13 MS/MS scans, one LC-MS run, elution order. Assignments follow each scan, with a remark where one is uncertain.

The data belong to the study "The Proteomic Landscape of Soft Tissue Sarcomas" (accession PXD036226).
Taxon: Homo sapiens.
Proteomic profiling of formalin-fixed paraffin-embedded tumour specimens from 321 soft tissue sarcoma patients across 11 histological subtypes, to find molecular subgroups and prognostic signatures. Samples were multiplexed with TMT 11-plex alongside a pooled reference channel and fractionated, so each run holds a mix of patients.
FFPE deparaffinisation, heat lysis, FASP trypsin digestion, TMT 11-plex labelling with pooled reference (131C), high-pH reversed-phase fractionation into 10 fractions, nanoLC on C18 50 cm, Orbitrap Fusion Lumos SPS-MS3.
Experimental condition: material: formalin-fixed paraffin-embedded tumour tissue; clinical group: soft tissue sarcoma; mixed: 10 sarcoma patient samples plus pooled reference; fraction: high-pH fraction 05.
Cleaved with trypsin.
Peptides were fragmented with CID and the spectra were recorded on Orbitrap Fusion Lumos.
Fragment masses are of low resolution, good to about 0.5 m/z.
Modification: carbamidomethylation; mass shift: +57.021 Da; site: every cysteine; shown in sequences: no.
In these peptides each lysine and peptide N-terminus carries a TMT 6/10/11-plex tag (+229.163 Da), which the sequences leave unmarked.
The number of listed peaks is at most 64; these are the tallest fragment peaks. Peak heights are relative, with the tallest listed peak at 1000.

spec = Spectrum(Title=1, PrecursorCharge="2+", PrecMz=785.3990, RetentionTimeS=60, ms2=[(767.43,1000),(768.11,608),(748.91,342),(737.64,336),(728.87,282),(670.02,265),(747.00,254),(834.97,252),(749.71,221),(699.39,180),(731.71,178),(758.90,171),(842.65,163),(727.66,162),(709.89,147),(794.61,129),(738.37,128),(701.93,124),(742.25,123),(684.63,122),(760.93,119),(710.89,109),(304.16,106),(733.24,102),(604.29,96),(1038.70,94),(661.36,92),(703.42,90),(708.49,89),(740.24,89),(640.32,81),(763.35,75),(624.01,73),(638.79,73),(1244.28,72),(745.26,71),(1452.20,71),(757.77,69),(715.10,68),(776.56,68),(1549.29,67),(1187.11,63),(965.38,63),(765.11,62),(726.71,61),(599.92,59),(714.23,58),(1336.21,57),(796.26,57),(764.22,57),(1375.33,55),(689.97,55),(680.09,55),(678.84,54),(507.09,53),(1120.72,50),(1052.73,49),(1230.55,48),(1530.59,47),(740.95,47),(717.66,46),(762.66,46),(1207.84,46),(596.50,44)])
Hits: unassigned
Measured neutral mass: 1568.783 Da

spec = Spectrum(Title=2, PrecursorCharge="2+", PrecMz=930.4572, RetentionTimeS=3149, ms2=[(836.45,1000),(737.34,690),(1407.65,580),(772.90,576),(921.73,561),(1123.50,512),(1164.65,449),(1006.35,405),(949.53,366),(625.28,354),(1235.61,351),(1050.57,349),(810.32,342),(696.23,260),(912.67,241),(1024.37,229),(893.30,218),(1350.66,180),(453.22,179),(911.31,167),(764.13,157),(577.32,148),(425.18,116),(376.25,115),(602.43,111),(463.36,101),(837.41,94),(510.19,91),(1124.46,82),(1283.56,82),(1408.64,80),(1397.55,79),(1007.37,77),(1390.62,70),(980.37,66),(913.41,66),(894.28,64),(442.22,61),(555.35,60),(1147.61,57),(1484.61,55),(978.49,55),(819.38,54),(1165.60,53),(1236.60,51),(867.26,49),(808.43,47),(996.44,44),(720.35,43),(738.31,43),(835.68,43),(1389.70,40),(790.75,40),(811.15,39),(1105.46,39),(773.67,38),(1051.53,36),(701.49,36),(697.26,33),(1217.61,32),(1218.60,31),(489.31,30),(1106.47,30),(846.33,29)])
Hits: unidentified
Measured neutral mass: 1858.900 Da

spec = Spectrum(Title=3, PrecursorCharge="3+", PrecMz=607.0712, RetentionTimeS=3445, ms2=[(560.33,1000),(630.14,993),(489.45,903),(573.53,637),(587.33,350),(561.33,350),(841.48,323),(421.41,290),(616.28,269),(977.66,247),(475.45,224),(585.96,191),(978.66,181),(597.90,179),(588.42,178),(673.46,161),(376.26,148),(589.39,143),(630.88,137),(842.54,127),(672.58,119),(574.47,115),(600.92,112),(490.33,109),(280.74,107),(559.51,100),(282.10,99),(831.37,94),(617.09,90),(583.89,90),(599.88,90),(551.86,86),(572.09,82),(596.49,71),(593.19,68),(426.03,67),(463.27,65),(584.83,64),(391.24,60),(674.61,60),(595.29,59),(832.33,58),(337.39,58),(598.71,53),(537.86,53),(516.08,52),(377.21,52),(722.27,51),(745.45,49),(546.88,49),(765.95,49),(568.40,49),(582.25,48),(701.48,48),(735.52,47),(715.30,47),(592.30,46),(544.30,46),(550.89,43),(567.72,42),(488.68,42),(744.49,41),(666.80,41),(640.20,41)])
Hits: {"KPPPVPALPSK isolated at M+1": "good, 90%"}
Share of listed intensity explained: 68% | Measured neutral mass: 1818.192 Da (M+1 peak) | Stretches of unproven order: P4-V5
What each peak is: 376.26 [y(1)] | 463.27 [y(2)] | 560.33 [y(3)] | 280.74 [y(3)++] | 673.46 [y(4)] | 744.49 [y(5)] | 841.48 [y(6)] | 421.41 [y(6)++] | 616.28 [y(10)++] | 587.33 [b(1)] | 391.24 [b(3)++] | 977.66 [b(5)] | 489.45 [b(5)++] | 537.86 [b(6)++] | 573.53 [b(7)++] | 630.14 [b(8)++] | 559.51 [a(1) or y(9)-NH3++] | 600.92 [precursor-H2O+++] | 377.21 [y(1) M+1] | 561.33 [y(3) M+1] | 588.42 [b(1) M+1] | 674.61 [y(4) M+1] | 842.54 [y(6) M+1] | 978.66 [b(5) M+1]

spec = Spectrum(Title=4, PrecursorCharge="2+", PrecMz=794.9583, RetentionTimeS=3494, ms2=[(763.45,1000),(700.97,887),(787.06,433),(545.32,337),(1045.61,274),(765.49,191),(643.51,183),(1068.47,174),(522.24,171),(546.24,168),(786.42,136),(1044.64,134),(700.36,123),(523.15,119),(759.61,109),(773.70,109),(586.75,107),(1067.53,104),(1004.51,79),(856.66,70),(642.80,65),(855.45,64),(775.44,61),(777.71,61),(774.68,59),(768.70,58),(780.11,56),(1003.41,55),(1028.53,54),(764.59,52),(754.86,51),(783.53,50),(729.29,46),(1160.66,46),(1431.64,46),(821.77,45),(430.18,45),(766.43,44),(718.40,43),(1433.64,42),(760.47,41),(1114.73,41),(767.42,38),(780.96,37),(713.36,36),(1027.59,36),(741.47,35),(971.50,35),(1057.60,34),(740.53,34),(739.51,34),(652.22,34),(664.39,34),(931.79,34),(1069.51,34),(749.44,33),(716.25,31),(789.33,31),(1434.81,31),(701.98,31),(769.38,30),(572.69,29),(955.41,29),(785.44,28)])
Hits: no reliable match
Measured neutral mass: 1587.902 Da

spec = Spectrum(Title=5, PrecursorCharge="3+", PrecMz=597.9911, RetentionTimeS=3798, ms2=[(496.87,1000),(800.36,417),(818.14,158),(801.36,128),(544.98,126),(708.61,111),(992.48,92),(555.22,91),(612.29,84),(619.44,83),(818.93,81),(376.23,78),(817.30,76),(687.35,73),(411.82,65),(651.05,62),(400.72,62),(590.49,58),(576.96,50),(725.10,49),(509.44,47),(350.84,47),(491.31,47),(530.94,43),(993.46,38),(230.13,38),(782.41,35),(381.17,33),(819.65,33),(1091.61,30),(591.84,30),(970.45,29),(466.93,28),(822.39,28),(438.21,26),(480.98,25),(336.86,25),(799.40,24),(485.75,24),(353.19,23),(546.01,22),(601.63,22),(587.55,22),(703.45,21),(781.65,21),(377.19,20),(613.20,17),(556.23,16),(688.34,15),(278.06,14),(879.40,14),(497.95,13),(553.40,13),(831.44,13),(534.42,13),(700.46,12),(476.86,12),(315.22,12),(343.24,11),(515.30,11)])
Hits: {"NVSGNNGPFGQDK": "tentative, 55%"}
Measured neutral mass: 1790.951 Da
What each peak is: 376.23 [y(1)] | 491.31 [y(2)] | 619.44 [y(3)] | 1091.61 [y(8)] | 725.10 [y(12)++] | 708.61 [b(12)++] | 377.19 [y(1) M+1]

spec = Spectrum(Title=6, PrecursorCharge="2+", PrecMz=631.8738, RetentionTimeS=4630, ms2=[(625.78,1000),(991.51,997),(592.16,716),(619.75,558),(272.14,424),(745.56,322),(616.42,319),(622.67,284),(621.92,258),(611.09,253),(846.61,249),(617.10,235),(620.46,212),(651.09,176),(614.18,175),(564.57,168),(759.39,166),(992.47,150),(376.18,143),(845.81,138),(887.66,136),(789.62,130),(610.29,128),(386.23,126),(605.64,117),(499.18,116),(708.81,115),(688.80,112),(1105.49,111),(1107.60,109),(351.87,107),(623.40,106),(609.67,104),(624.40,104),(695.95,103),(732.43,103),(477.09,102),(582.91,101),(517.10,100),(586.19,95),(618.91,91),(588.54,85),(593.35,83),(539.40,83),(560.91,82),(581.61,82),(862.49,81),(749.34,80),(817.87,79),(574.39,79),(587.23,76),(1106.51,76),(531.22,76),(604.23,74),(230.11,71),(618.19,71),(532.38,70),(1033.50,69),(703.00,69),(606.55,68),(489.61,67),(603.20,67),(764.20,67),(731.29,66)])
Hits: {"GVLSYLEPR": "fair, 70%"}
Measured neutral mass: 1261.733 Da
What each peak is: 272.14 [y(2)] | 764.20 [y(6)] | 386.23 [b(2)] | 499.18 [b(3)] | 586.19 [b(4)] | 749.34 [b(5)] | 862.49 [b(6)] | 991.51 [b(7)] | 731.29 [b(5)-H2O] | 622.67 [precursor-H2O++] | 992.47 [b(7) M+1]

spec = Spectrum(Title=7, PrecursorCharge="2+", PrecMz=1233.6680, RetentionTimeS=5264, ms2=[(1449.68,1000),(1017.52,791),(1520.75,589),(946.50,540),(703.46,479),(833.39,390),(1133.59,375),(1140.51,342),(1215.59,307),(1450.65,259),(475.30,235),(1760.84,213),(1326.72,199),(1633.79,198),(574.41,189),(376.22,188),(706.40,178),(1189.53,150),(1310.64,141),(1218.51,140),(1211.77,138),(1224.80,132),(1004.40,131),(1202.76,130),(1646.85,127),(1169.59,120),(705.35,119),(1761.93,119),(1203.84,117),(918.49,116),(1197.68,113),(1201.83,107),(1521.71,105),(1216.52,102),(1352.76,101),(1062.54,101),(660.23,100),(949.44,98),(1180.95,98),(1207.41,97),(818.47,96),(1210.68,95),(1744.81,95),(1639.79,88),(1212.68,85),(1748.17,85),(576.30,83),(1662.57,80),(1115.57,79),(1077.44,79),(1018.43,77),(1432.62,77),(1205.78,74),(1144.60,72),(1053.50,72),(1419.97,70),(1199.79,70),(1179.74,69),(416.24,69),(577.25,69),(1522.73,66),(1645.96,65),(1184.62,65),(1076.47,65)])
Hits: {"FAQEQIAPLVSTMDENSK": "firm, 99%"}
Precursor error: +13.6 ppm | Share of listed intensity explained: 56% | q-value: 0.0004 | Source protein: Short/branched chain specific acyl-CoA dehydrogenase, mitochondrial (ACADSB, P45954) | Taxon: Homo sapiens | Measured neutral mass: 2465.321 Da | Stretches of unproven order: F1-Q3, L9-V10, T12-M13, E15-S17
What each peak is: 376.22 [y(1)] | 706.40 [y(4)] | 1053.50 [y(7)] | 1140.51 [y(8)] | 1352.76 [y(10)] | 1449.68 [y(11)] | 1520.75 [y(12)] | 1633.79 [y(13)] | 1761.93 [y(14)] | 576.30 [b(3)] | 705.35 [b(4)] | 833.39 [b(5)] | 946.50 [b(6)] | 1017.52 [b(7)] | 1326.72 [b(10)] | 1645.96 [b(13)] | 1760.84 [b(14)] | 1432.62 [y(11)-NH3] | 1744.81 [y(14)-NH3] | 1210.68 [b(9)-NH3] | 918.49 [a(6)] | 1199.79 [a(9)] | 1224.80 [precursor-H2O++] | 1018.43 [b(7) M+1] | 1450.65 [y(11) M+1] | 1521.71 [y(12) M+1]

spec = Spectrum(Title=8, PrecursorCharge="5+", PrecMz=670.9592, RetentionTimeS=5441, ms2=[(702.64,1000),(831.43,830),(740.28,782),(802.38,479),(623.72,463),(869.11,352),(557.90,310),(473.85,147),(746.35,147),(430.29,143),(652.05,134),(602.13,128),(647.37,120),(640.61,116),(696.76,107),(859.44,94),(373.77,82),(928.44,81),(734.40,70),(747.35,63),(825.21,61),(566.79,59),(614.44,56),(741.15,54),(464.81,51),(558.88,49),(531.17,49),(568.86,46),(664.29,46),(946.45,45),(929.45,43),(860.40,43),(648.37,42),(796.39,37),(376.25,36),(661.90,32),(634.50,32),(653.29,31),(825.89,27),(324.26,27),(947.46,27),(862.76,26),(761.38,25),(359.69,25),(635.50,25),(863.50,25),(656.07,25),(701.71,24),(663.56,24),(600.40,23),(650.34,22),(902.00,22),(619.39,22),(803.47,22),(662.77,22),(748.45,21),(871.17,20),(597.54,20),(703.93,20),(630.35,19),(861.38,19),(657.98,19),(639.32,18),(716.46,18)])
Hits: not identified
Measured neutral mass: 3349.760 Da

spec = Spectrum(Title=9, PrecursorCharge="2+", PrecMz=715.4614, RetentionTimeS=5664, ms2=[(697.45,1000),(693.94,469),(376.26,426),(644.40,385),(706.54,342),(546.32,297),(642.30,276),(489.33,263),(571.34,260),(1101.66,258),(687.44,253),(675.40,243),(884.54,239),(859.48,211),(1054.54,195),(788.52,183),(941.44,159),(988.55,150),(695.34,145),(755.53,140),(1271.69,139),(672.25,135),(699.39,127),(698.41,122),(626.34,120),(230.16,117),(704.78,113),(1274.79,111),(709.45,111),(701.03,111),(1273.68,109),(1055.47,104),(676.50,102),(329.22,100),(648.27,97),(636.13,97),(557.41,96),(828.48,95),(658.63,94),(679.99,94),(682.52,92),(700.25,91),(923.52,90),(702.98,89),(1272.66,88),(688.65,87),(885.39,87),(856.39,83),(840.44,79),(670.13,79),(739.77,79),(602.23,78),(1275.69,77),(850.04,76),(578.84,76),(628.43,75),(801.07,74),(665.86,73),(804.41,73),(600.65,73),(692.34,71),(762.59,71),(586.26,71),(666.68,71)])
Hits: {"VLAEVEALK": "tentative, 55%"}
Measured neutral mass: 1428.908 Da
What each peak is: 376.26 [y(1)] | 489.33 [y(2)] | 788.52 [y(5)] | 988.55 [y(7)] | 1101.66 [y(8)] | 329.22 [b(1)] | 642.30 [b(4)] | 941.44 [b(7)] | 1054.54 [b(8)] | 923.52 [b(7)-H2O] | 706.54 [precursor-H2O++] | 1055.47 [b(8) M+1]

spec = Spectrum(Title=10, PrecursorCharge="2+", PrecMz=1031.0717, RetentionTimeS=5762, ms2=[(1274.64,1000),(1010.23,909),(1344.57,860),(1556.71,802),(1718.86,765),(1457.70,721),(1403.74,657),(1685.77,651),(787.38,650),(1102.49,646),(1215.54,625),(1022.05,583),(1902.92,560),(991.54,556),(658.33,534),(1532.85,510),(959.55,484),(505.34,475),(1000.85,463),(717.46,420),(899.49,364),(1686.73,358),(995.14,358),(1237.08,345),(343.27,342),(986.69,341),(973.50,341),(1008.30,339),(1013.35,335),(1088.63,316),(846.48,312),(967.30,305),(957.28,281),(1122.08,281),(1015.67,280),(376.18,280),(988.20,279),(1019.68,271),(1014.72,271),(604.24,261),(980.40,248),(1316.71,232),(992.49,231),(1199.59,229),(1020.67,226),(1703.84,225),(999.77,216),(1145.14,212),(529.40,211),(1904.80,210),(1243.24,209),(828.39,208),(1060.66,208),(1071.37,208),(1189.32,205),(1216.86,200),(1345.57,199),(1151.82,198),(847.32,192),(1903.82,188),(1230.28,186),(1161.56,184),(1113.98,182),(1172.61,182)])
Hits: {"LWEEGEELELVEK": "firm, 99%"}
Precursor error: +9.9 ppm | Share of listed intensity explained: 57% | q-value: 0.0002 | Source protein: Urokinase plasminogen activator surface receptor (PLAUR, Q03405) | Taxon: Homo sapiens | Measured neutral mass: 2060.129 Da | Stretches of unproven order: G5-E6
What each peak is: 376.18 [y(1)] | 505.34 [y(2)] | 604.24 [y(3)] | 717.46 [y(4)] | 846.48 [y(5)] | 959.55 [y(6)] | 1088.63 [y(7)] | 1274.64 [y(9)] | 1403.74 [y(10)] | 1532.85 [y(11)] | 1718.86 [y(12)] | 343.27 [b(1)] | 529.40 [b(2)] | 658.33 [b(3)] | 787.38 [b(4)] | 973.50 [b(6)] | 1102.49 [b(7)] | 1215.54 [b(8)] | 1344.57 [b(9)] | 1457.70 [b(10)] | 1556.71 [b(11)] | 1685.77 [b(12)] | 828.39 [y(5)-H2O] | 1199.59 [y(8)-H2O] | 1022.05 [precursor-H2O++] | 847.32 [y(5) M+1] | 1345.57 [b(9) M+1] | 1686.73 [b(12) M+1]

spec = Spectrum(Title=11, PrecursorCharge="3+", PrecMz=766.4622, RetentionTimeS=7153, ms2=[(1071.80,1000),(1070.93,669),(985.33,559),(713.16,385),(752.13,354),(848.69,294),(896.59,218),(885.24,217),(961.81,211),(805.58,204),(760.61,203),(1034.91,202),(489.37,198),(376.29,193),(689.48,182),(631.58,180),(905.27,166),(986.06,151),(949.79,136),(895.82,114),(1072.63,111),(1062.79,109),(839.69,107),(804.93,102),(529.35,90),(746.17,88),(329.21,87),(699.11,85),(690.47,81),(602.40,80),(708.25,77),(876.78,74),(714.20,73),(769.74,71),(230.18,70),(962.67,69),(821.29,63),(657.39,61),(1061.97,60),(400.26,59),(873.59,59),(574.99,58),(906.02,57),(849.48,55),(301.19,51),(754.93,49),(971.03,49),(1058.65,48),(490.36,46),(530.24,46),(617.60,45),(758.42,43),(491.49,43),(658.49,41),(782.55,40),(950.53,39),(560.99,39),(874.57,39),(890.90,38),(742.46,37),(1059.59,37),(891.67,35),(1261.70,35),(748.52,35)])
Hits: unidentified
Measured neutral mass: 2296.365 Da

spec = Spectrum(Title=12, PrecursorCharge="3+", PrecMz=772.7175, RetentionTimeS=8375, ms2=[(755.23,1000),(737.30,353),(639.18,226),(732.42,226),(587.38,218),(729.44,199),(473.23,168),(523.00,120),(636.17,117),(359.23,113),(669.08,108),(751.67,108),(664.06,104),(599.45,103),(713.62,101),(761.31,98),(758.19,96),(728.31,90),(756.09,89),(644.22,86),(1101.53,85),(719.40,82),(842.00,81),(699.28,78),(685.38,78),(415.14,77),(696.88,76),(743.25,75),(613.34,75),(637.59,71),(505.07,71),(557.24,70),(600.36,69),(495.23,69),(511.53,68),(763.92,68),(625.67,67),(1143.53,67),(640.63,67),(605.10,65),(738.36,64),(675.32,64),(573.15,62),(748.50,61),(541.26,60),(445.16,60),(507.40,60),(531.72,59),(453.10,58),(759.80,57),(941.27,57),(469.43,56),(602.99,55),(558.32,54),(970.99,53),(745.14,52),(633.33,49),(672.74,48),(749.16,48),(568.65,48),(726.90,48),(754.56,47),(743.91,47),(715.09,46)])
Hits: unidentified
Measured neutral mass: 2315.131 Da

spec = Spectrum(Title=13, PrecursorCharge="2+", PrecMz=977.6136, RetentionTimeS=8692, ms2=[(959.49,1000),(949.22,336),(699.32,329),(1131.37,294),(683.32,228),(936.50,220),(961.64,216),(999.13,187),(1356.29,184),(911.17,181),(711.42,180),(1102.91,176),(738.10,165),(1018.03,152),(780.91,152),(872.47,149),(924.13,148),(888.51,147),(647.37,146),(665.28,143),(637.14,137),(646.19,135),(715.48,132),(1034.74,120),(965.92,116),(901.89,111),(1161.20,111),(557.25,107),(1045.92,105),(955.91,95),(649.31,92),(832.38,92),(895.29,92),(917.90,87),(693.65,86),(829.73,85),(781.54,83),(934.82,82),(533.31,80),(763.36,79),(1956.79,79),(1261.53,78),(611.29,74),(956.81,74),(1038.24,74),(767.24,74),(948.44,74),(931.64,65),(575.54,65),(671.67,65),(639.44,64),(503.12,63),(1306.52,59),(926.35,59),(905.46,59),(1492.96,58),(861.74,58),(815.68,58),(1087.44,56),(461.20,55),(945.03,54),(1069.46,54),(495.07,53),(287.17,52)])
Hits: unidentified
Measured neutral mass: 1953.213 Da